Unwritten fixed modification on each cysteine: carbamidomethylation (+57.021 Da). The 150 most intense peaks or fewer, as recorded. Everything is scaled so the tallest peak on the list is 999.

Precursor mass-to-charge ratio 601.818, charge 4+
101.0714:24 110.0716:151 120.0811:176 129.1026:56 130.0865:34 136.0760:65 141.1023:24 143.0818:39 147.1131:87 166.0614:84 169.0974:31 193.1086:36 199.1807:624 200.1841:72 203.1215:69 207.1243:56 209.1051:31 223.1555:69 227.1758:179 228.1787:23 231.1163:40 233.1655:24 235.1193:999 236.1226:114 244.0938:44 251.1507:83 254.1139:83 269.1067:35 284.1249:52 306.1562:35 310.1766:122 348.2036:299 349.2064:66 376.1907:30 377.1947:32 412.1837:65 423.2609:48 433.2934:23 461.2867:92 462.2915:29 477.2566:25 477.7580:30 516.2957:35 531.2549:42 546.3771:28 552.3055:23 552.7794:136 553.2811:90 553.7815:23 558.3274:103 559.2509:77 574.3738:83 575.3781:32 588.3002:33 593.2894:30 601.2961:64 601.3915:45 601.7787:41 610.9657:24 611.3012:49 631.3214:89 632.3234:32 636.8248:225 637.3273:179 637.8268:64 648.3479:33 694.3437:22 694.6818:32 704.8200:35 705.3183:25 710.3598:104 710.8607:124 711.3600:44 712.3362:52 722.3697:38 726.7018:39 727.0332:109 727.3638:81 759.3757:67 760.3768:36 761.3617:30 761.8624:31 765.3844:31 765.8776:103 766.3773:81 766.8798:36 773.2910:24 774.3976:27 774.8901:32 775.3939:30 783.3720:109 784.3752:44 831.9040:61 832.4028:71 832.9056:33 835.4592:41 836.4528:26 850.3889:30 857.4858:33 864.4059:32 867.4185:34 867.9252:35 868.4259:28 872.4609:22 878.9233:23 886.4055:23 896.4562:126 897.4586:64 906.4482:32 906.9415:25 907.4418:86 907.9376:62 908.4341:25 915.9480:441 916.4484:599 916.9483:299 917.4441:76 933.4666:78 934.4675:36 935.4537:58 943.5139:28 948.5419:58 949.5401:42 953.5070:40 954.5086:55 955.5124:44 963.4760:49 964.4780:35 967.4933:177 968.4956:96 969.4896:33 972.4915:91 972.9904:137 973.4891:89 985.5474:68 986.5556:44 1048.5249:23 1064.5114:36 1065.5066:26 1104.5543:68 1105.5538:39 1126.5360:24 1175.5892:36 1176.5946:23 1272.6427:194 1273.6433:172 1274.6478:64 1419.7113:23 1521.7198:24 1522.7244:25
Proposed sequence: LLPHIPADQFPAHALACELYK (confidence 0.99)
Monoisotopic mass: 2403.2409 Da
Matched intensity: 80%
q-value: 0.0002
From protein: Tryptophanase (tnaA, Q9KN05)
Measured neutral mass: 2403.243 Da
Residues whose order the peaks leave open: none
Assignments:
| m/z | ion |
|---|---|
| 235.1193 | int PH |
| 199.1807 | a2 |
| 916.4484 | y16²⁺ 13C |
| 915.9480 | y16²⁺ |
| 348.2036 | int LPH |
| 916.9483 | y16²⁺ 13C2 |
| 636.8248 | y11²⁺ |
| 1272.6427 | y11 |
| 637.3273 | y11²⁺ 13C |
| 227.1758 | b2 |
| 967.4933 | y8 |
| 120.0811 | imm. F |
| 1273.6433 | y11 13C |
| 110.0716 | imm. H |
| 972.9904 | y17²⁺ 13C |
| 552.7794 | y9²⁺ |
| 896.4562 | y7 |
| 710.8607 | y12²⁺ 13C |
| 310.1766 | y2 |
| 236.1226 | int PH 13C |
| 783.3720 | y6 |
| 710.3598 | y12²⁺ |
| 765.8776 | y13-NH3²⁺ |
| 968.4956 | y8 13C |
| 461.2867 | b4 |
| 972.4915 | y17²⁺ |
| 553.2811 | y9²⁺ 13C |
| 973.4891 | y17²⁺ 13C2 |
| 631.3214 | int PHIPAD |
| 147.1131 | y1 |
| 907.4418 | y16-NH3²⁺ |
| 251.1507 | int HI |
| 574.3738 | b5 |
| 766.3773 | y13-NH3²⁺ 13C |
| 559.2509 | int PADQF |
| 917.4441 | y16²⁺ 13C3 |
| 200.1841 | a2 13C |
| 832.4028 | y14²⁺ 13C |
| 223.1555 | int HI-CO |
| 985.5474 | b9 |
| 1104.5543 | y9 |
| 349.2064 | int LPH 13C |
| 412.1837 | int PADQ |
| 136.0760 | imm. Y |
| 897.4586 | y7 13C |
| 637.8268 | y11²⁺ 13C2 |
| 1274.6478 | y11 13C2 |
| 907.9376 | y16-NH3²⁺ 13C |
| 831.9040 | y14²⁺ |
| 207.1243 | int PH-CO |
| 129.1026 | y1-H2O |
| 284.1249 | int PAD |
| 712.3362 | y5 |
| 611.3012 | y16³⁺ 13C |
| 963.4760 | y17-H2O²⁺ |
| 423.2609 | y3 |
| 711.3600 | y12²⁺ 13C2 |
| 244.0938 | int DQ |
| 784.3752 | y6 13C |
| 986.5556 | b9 13C |
| 726.7018 | y19³⁺ |
| 1105.5538 | y9 13C |
| 1175.5892 | y10 |
| 766.8798 | y13-NH3²⁺ 13C2 |
| 306.1562 | int PAH |
| 516.2957 | int PHIPA |
| 867.9252 | y15²⁺ 13C |
| 867.4185 | y15²⁺ |
| 130.0865 | y1-NH3 |
| 857.4858 | b8 |
| 832.9056 | y14²⁺ 13C2 |
| 588.3002 | y10²⁺ |
| 632.3234 | int PHIPAD 13C |
| 694.6818 | y18³⁺ 13C |
| 575.3781 | b5 13C |
| 377.1947 | int PAHA |
| 209.1051 | int AH |
| 765.3844 | y13-H2O²⁺ |
| 169.0974 | int PA |
| 462.2915 | b4 13C |
| 546.3771 | a5 |
| 868.4259 | y15²⁺ 13C2 |
| 908.4341 | y16-NH3²⁺ 13C2 |
| 141.1023 | int PA-CO |
| 101.0714 | imm. Q |
| 610.9657 | y16³⁺ |
| 1419.7113 | y12 |
| 228.1787 | b2 13C |
| 1176.5946 | y10 13C |
| 552.3055 | y4 |
| 553.7815 | y9²⁺ 13C2 |
| 433.2934 | a4 |
| 694.3437 | y18³⁺ |

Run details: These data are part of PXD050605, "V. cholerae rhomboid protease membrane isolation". The sample was sourced from Vibrio cholerae O1 biovar El Tor str. N16961. Sample conditions: strain: N16961; material: membrane fraction; fraction: gel band 10. Enzyme: trypsin. The instrument in this experiment was Orbitrap Fusion Lumos.